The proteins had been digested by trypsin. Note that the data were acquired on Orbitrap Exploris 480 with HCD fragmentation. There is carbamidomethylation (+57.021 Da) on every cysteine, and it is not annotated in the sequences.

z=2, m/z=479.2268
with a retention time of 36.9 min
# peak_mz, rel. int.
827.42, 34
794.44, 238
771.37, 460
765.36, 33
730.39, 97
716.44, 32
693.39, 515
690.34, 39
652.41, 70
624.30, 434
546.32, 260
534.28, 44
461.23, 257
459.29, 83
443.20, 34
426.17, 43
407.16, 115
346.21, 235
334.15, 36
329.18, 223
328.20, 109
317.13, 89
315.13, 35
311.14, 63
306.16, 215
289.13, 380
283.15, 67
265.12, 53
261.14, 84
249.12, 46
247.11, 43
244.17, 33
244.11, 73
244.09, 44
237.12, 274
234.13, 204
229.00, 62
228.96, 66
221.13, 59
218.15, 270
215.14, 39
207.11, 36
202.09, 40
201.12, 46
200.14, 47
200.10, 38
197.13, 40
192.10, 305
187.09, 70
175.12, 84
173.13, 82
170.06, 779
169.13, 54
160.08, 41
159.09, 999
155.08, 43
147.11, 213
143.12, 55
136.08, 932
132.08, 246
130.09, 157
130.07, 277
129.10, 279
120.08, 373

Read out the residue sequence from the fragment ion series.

From precursor m/z 479.2268 and charge 2+, the neutral mass comes to 956.439 Da.

Start at 19.018 (water plus a proton) and follow the y series from the C-terminus:
y1 147.11: +128.09 = K
y2 218.15: +71.04 = A
y3 346.21: +128.06 = Q
y4 461.23: +115.02 = D
y5 624.30: +163.07 = Y
y6 771.37: +147.07 = F
Last y ion to MH+: 186.08 = W

This spectrum was matched to WFYDQAK, which has a computed mass of 956.439 Da.

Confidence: 99%
Assigned peaks: 120.08 imm F; 129.10 y1-H2O; 130.09 y1-NH3; 136.08 imm Y; 147.11 y1; 159.09 imm W; 200.10 int(QA); 200.14 y2-H2O; 201.12 y2-NH3; 218.15 y2; 283.15 int(FY-CO); 306.16 a2; 311.14 int(FY); 315.13 int(DQA); 328.20 y3-H2O; 329.18 y3-NH3; 334.15 b2; 346.21 y3; 407.16 int(YDQ); 426.17 int(FYD); 461.23 y4; 624.30 y5; 771.37 y6